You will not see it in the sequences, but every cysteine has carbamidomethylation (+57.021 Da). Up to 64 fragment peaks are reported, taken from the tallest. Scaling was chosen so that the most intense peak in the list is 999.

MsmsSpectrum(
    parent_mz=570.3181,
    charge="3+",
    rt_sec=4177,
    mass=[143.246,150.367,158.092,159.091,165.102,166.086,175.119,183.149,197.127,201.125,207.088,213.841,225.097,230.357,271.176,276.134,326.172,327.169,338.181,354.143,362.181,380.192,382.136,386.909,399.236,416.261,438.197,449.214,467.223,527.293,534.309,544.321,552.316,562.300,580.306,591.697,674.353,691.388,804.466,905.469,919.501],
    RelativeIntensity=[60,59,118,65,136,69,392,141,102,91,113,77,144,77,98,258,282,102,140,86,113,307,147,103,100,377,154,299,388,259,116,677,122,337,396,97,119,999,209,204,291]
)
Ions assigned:
  158.092 y1-NH3
  175.119 y1
  201.125 int. SL
  207.088 int. HS-H2O
  225.097 int. HS
  271.176 y2-NH3
  276.134 int. FQ
  326.172 int. PLD
  338.181 int. HSL
  354.143 int. EHS
  362.181 b3-H2O
  380.192 b3
  399.236 y3-NH3
  416.261 y3
  449.214 b4-H2O
  467.223 b4
  527.293 y4-NH3
  544.321 y4
  552.316 a5
  562.300 b5-H2O
  580.306 b5
  674.353 y5-NH3
  691.388 y5
  804.466 y6
  905.469 b8
  919.501 y7
Ranked matches:
1. LEHSLPLDIFQQLR - near certain, 99%
Calculated monoisotopic mass: 1707.9308 Da
Explained intensity: 82%
Bonds covered: 9 of 13
Species: Madurella mycetomatis

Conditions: The analysed material came from Madurella mycetomatis. Recorded for this sample: strain: MM55; material: mycelia; treatment: iron limitation; time: 7 days; medium: iron-deplete yeast nitrogen base with glucose and glutamine, pH 6.5; extract: SDS lysate, FASP tryptic digest. The protein sample was treated with trypsin for digestion. The measurements used Q Exactive as the mass spectrometer and HCD for fragmentation.